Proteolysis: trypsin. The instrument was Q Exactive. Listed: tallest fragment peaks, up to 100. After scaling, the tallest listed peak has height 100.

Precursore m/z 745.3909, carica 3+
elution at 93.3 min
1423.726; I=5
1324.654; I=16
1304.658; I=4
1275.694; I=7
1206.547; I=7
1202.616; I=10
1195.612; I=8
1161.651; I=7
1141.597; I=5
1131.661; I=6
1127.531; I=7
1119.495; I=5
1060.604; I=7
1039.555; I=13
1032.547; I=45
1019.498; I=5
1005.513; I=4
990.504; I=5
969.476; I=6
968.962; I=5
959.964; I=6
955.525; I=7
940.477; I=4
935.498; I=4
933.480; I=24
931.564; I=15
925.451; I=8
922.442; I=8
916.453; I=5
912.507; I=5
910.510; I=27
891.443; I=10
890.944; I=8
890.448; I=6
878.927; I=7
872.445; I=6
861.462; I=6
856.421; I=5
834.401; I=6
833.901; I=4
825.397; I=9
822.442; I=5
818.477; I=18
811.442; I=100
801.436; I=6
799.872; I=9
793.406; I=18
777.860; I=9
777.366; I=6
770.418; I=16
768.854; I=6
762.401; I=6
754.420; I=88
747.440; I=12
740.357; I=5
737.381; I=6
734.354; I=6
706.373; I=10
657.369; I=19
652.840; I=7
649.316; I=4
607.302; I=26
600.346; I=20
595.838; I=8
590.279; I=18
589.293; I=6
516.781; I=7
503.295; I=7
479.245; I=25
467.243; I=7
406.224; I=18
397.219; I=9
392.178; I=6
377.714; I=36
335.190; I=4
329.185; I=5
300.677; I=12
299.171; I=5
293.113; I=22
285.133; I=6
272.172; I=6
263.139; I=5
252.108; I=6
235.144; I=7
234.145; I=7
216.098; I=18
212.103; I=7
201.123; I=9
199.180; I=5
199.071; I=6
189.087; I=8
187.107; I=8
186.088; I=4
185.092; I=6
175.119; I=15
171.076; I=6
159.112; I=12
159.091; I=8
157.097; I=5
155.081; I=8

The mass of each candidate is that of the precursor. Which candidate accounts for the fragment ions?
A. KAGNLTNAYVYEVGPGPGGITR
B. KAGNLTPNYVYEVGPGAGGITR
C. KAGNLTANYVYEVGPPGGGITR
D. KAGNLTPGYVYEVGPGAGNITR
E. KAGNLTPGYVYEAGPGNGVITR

Choose A, KAGNLTNAYVYEVGPGPGGITR. b and y ions matched: 21 for A, 3 for B, 19 for C, 2 for D and 1 for E.

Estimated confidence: 99%
Fragment ions: int GP (155.081), int VG (157.097), y1 (175.119), int NA (186.088), int GPG (212.103), int TN (216.098), int YV-CO (235.144), int YV (263.139), int YE (293.113), y6^2 (300.677), y7^2 (329.185), y8^2 (377.714), y9-H2O^2 (397.219), y9^2 (406.224), b9^2 (467.243), y5 (503.295), b10^2 (516.781), y6 (600.346), y7 (657.369), y8 (754.420), b8 (770.418), y9 (811.442), y10 (910.510), b9-NH3 (916.453), b9 (933.480), b10 (1032.547), y11 (1039.555), b11 (1195.612), y12 (1202.616), b12 (1324.654), b13 (1423.726)